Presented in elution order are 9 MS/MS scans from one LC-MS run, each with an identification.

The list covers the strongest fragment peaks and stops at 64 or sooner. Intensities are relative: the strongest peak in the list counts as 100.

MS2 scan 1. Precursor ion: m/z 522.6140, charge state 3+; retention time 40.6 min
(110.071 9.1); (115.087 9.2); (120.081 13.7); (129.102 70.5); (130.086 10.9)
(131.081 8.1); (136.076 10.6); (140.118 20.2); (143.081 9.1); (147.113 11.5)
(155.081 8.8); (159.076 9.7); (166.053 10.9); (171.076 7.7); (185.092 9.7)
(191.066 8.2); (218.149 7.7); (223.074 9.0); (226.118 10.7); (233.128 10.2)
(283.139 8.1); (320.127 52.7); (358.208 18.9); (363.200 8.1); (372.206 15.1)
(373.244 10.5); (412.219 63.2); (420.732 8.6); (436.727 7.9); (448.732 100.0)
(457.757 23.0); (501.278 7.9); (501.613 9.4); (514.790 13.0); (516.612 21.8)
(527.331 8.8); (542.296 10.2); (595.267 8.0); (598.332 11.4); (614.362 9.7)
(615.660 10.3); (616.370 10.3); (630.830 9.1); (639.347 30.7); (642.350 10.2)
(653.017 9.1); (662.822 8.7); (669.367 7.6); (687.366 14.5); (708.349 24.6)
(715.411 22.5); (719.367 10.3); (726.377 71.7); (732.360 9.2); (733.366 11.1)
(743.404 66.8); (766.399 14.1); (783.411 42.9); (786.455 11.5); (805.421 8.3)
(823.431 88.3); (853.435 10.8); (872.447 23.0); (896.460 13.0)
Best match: RKELSEPSSTRIY (90%)
Peak labels: 136.076 (imm. Y), 363.200 (b6-H2O^2+), 372.206 (b6^2+), 412.219 (y7^2+), 420.732 (b7^2+), 516.612 (p-H2O^3+), 527.331 (b4), 614.362 (b5), 639.347 (y5), 715.411 (a6), 726.377 (y6), 743.404 (b6), 805.421 (y7-H2O), 823.431 (y7)

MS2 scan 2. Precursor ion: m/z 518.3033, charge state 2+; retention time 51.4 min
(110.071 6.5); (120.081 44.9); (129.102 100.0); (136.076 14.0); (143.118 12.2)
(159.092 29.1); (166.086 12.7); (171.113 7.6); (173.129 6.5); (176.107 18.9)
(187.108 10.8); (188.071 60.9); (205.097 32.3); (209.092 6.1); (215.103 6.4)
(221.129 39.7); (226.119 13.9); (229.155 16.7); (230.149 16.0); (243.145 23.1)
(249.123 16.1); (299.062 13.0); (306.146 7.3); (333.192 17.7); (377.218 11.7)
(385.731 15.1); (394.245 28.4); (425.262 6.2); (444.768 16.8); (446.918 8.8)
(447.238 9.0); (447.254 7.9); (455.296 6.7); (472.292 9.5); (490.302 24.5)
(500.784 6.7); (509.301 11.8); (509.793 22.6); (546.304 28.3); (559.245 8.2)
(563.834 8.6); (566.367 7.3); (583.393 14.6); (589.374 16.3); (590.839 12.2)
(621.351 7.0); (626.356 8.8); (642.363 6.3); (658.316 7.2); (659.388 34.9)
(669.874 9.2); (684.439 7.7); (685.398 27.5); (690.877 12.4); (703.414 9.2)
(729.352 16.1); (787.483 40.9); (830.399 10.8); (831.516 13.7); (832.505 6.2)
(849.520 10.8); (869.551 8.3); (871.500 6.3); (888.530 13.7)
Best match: FTKIVNKW (99%)
Peak labels: 120.081 (imm. F), 159.092 (imm. W), 205.097 (y1), 221.129 (a2), 230.149 (int TK), 243.145 (int NK), 249.123 (b2), 333.192 (y2), 377.218 (b3), 385.731 (y6-NH3^2+), 394.245 (y6^2+), 444.768 (y7^2+), 447.238 (y3), 455.296 (int KIVN), 472.292 (b4-H2O), 490.302 (b4), 509.301 (p-H2O^2+), 509.793 (p-NH3^2+), 546.304 (y4), 589.374 (b5), 642.363 (y5-NH3), 659.388 (y5), 685.398 (b6-H2O), 703.414 (b6), 787.483 (y6), 831.516 (b7), 871.500 (y7-NH3), 888.530 (y7)

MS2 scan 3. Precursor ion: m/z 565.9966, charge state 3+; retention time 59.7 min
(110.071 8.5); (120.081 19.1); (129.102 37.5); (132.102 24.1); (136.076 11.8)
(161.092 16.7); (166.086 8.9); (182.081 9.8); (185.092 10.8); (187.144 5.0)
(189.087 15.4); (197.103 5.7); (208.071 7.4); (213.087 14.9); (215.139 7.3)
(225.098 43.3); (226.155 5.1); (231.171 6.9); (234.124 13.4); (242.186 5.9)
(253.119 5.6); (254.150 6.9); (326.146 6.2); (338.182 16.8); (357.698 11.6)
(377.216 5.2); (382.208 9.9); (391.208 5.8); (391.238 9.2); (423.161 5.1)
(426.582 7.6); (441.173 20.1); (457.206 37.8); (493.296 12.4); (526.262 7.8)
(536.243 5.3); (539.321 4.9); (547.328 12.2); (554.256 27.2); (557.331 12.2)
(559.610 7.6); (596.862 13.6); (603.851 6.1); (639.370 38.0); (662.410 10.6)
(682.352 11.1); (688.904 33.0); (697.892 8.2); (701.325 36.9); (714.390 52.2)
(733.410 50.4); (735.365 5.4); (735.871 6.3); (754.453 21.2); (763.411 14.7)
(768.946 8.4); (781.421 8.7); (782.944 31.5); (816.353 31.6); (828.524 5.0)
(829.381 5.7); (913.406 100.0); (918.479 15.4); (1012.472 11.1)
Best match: TSPSPKAGAATGRIVAVI (90%)
Peak labels: 132.102 (y1), 161.092 (a2), 189.087 (b2), 231.171 (y2), 662.410 (y14^2+), 697.892 (b15^2+), 733.410 (b16^2+), 754.453 (y16^2+), 782.944 (b17^2+), 828.524 (y8)
Probably mixed in: SHTDIKVPDFSEYR, 3+, precursor 565.28. Ions: 225.098 (b2), 326.146 (b3), 338.182 (y2), 441.173 (b4), 554.256 (b5), 682.352 (b6), 701.325 (y5), 781.421 (b7), 816.353 (y6), 913.406 (y7), 1012.472 (y8)

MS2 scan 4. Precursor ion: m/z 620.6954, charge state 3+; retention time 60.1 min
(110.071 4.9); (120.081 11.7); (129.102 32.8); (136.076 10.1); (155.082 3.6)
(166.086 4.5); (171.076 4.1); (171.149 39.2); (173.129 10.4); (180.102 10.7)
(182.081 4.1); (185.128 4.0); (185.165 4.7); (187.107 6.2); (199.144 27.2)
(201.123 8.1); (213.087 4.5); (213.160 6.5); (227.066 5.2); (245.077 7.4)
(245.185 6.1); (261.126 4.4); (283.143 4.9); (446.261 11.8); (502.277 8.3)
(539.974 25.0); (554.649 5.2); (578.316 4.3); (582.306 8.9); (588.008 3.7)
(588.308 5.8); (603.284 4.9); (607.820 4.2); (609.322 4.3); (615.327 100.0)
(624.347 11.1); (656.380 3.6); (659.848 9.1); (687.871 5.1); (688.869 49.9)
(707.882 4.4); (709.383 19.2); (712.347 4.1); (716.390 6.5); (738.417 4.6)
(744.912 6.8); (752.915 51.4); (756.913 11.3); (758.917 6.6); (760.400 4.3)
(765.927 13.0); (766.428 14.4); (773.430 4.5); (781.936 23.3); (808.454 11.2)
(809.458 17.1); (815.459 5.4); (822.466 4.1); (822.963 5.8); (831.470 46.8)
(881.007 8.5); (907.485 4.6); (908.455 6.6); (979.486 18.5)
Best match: VVVSGGRGLKSGENFKLL (90%)
Peak labels: 120.081 (imm. F), 171.149 (a2), 199.144 (b2), 245.185 (y2), 554.649 (y16^3+), 738.417 (y14^2+), 773.430 (y15-NH3^2+), 781.936 (y15^2+), 808.454 (b16^2+), 822.466 (y16-H2O^2+), 822.963 (y16-NH3^2+), 831.470 (y16^2+), 881.007 (y17^2+), 907.485 (y8)

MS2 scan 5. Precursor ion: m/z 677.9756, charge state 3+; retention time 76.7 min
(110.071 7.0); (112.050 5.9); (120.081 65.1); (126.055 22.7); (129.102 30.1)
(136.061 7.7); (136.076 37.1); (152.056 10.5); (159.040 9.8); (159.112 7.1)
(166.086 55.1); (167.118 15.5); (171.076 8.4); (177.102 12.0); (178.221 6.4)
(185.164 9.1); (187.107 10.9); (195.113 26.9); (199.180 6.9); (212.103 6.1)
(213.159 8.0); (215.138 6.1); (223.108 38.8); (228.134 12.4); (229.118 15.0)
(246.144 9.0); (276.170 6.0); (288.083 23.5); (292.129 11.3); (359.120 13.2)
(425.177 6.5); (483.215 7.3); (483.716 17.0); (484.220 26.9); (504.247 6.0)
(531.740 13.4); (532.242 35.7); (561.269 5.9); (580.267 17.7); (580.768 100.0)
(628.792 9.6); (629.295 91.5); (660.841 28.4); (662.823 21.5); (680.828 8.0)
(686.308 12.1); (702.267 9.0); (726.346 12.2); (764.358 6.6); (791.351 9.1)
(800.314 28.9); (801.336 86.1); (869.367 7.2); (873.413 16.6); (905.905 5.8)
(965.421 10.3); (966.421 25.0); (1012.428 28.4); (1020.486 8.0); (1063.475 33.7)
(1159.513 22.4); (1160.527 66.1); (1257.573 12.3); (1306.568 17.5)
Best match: VADREDDPNFFKM[Oxidation]VEGF (99%)
Peak labels: 120.081 (imm. F), 166.086 (y1), 223.108 (y2), 504.247 (int KM[Oxidation]VE), 686.308 (b6), 726.346 (y6), 791.351 (b13^2+), 801.336 (b7), 873.413 (y7), 1012.428 (b9), 1020.486 (y8), 1159.513 (b10), 1306.568 (b11)

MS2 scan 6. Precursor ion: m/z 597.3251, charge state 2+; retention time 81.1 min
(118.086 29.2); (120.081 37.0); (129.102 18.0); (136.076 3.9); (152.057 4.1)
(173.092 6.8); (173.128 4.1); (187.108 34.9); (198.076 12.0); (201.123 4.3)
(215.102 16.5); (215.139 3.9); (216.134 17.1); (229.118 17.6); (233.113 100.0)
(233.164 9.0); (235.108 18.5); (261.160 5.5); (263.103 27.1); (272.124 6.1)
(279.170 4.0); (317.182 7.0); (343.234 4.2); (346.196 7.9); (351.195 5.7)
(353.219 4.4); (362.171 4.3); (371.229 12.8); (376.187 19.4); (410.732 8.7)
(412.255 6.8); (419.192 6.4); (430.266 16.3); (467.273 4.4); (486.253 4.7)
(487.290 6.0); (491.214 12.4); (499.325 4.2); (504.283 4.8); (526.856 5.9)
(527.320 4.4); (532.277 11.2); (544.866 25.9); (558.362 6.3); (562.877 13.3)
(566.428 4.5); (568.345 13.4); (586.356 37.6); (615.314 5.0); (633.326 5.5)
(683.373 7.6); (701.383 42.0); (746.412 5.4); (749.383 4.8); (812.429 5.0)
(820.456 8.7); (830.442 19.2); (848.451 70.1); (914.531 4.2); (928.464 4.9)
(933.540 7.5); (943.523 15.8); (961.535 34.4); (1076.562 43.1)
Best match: SKTLGVDFIDV (99%)
Peak labels: 118.086 (y1), 120.081 (imm. F), 201.123 (int ID-CO), 215.102 (y2-H2O), 215.139 (int TL), 216.134 (b2), 229.118 (int ID), 233.113 (y2), 233.164 (int FI-CO), 235.108 (int DF-CO), 261.160 (int FI), 263.103 (int DF), 272.124 (int GVD), 317.182 (b3), 343.234 (int KTL), 346.196 (y3), 351.195 (b7^2+), 362.171 (int VDF), 371.229 (int TLGV), 376.187 (int DFI), 412.255 (b4-H2O), 419.192 (int GVDF), 430.266 (b4), 487.290 (b5), 491.214 (int DFID), 558.362 (a6), 568.345 (b6-H2O), 586.356 (b6), 683.373 (b7-H2O), 701.383 (b7), 820.456 (a8), 830.442 (b8-H2O), 848.451 (b8), 933.540 (a9), 943.523 (b9-H2O), 961.535 (b9), 1076.562 (b10)

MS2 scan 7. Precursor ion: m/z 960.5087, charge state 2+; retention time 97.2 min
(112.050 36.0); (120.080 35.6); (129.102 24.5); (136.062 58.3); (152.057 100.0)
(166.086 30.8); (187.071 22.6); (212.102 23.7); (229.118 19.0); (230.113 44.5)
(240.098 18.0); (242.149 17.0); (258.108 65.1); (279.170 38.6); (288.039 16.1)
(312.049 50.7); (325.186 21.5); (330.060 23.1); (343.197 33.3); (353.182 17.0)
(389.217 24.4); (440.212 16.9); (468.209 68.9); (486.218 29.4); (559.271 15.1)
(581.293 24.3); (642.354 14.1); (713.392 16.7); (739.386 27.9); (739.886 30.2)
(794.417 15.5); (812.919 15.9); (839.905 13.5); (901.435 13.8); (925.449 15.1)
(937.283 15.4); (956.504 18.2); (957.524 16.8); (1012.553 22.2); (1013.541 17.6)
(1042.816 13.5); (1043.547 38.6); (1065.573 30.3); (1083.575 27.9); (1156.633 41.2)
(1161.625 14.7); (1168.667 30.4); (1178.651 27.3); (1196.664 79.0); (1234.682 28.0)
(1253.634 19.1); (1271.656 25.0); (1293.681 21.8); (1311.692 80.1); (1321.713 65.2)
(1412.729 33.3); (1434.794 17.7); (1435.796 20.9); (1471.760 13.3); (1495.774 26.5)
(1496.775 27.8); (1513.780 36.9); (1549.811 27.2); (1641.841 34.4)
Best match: EGALDLSGLRAIDTTQLF (99%)
Peak labels: 120.080 (imm. F), 166.086 (y1), 187.071 (b2), 229.118 (int LD), 230.113 (a3), 240.098 (b3-H2O), 242.149 (int QL), 258.108 (b3), 279.170 (y2), 325.186 (int TQL-H2O), 343.197 (int TQL), 353.182 (b4-H2O), 389.217 (y3-H2O), 468.209 (b5-H2O), 486.218 (b5), 581.293 (b6-H2O), 812.919 (b16-NH3^2+), 1012.553 (b10), 1065.573 (b11-H2O), 1083.575 (b11), 1168.667 (a12), 1178.651 (b12-H2O), 1196.664 (b12), 1234.682 (y11), 1293.681 (b13-H2O), 1311.692 (b13), 1321.713 (y12), 1412.729 (b14), 1434.794 (y13), 1435.796 (y13 M+1), 1495.774 (b15-H2O), 1496.775 (b15-NH3), 1513.780 (b15), 1549.811 (y14), 1641.841 (b16)

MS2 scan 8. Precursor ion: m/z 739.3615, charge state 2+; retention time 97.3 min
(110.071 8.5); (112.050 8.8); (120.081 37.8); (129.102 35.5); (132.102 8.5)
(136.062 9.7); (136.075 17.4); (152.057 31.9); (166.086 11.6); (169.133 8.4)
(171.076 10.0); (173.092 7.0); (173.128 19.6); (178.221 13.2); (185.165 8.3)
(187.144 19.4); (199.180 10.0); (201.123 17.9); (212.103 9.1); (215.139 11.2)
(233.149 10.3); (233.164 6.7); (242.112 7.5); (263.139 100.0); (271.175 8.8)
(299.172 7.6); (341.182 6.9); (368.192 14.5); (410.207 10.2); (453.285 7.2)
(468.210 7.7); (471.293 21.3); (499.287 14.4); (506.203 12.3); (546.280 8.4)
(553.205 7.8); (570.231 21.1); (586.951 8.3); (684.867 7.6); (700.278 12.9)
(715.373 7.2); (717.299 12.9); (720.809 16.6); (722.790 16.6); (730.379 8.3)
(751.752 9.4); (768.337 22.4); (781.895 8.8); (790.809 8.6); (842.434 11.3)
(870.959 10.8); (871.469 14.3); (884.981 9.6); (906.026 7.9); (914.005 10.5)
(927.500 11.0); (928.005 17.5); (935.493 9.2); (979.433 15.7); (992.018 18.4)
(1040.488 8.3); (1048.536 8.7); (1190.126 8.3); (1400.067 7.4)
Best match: SLAGGLPNPNM[Oxidation]FPF (90%)
Peak labels: 120.081 (imm. F), 166.086 (y1), 173.128 (a2), 201.123 (b2), 263.139 (y2), 299.172 (int LAGG), 368.192 (b5-H2O), 410.207 (y3), 471.293 (a6), 499.287 (b6), 506.203 (int PNM[Oxidation]F), 570.231 (int PNPNM[Oxidation]), 717.299 (int PNPNM[Oxidation]F), 768.337 (y6), 979.433 (y8)

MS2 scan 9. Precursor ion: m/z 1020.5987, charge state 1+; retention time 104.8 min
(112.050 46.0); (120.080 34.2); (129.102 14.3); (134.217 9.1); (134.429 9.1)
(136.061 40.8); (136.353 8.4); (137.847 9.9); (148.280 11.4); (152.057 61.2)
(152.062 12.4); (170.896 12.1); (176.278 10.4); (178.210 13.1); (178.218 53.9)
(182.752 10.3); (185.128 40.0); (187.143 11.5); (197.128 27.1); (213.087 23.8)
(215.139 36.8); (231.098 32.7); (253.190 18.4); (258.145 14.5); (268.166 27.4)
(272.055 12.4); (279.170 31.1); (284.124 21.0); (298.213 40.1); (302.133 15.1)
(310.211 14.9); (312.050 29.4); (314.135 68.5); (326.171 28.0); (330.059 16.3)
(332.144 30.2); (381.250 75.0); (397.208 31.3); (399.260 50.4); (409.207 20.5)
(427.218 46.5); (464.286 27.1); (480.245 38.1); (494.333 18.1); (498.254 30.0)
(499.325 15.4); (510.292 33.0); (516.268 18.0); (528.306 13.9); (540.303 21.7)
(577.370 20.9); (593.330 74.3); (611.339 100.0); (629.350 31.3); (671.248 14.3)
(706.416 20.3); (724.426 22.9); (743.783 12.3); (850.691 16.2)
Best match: ALLTETIFL (99%)
Peak labels: 120.080 (imm. F), 185.128 (b2), 279.170 (y2), 298.213 (b3), 314.135 (int TET-H2O), 332.144 (int TET), 381.250 (b4-H2O), 399.260 (b4), 510.292 (b5-H2O), 528.306 (b5), 611.339 (b6-H2O), 629.350 (b6), 724.426 (b7-H2O)

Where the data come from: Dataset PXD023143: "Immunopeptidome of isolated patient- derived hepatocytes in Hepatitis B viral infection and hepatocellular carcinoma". The origin of the sample is Homo sapiens. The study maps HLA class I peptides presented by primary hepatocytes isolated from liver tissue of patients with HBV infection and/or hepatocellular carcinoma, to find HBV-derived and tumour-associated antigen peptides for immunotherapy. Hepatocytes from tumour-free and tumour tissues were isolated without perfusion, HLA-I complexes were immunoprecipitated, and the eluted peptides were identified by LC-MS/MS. Sample conditions: extract: HLA-I bound peptides (immunoprecipitation). Digestion enzyme: none used. Note that the data were acquired on Orbitrap Fusion Lumos with HCD fragmentation.